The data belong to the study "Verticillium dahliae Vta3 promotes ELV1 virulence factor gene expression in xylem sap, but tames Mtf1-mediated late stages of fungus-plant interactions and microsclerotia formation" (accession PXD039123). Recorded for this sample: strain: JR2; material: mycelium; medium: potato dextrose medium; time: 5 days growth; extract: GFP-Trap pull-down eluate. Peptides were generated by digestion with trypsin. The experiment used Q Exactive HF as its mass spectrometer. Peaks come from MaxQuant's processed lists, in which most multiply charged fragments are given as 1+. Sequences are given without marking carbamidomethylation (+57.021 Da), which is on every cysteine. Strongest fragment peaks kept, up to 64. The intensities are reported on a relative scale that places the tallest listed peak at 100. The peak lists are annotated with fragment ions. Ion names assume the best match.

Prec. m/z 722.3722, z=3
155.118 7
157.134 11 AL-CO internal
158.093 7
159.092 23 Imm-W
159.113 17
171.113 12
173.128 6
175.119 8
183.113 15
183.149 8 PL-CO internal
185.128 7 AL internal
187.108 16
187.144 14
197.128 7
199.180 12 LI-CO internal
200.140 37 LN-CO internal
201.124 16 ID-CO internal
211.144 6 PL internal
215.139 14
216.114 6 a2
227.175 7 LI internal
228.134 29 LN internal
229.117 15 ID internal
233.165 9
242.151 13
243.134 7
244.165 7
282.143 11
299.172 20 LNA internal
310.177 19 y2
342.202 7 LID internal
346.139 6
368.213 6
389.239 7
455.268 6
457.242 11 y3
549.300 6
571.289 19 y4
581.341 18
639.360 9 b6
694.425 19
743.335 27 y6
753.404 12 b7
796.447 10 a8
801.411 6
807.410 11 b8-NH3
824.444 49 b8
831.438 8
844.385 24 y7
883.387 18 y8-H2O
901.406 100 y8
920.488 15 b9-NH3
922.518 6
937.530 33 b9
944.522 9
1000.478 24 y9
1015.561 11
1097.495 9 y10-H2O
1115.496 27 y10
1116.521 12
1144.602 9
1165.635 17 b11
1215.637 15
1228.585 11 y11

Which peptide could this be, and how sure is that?
GWKGPLNALIDVGTGDNFYK
Assignment confidence: almost certain, 99%
Not ruled out: none found

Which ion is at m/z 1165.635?
m/z 1165.635, ion b11, the first 11 residues (GWKGPLNALID), charge 1+.

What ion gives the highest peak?
m/z 901.406, ion y8, the last 8 residues (GTGDNFYK), charge 1+.

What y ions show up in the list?
y2, y3, y4, y6, y7, y8, y9, y10 and y11.

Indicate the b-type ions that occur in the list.
b6, b7, b8, b9 and b11.